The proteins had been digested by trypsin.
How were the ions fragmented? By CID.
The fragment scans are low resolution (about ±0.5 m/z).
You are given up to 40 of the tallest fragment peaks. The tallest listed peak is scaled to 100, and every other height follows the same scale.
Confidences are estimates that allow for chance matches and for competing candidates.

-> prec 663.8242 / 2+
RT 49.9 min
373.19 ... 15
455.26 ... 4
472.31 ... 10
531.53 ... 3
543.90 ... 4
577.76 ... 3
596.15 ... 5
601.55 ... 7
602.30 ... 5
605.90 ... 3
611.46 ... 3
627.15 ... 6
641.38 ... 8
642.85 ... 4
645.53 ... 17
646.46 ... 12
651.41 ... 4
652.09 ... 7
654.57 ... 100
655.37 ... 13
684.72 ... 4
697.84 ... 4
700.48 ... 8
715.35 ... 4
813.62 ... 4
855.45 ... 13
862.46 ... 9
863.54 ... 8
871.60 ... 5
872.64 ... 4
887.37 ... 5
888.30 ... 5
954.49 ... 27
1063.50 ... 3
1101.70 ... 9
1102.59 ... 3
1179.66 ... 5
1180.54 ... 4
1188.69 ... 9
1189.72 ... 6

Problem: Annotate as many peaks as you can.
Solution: [(373.19, "y3 +PEK"), (472.31, "y4 +V"), (700.48, "y6 +EV"), (813.62, "y7 +I"), (543.90, "y10(2+) +TGD"), (855.45, "b8"), (954.49, "b9 +V"), (1180.54, "b11 +PE"), (455.26, "y4-17"), (654.57, "precursor-18(2+)")]

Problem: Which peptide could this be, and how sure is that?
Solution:
1. [Gln->pyro-Glu]-QETGDIEVVPEK - 98%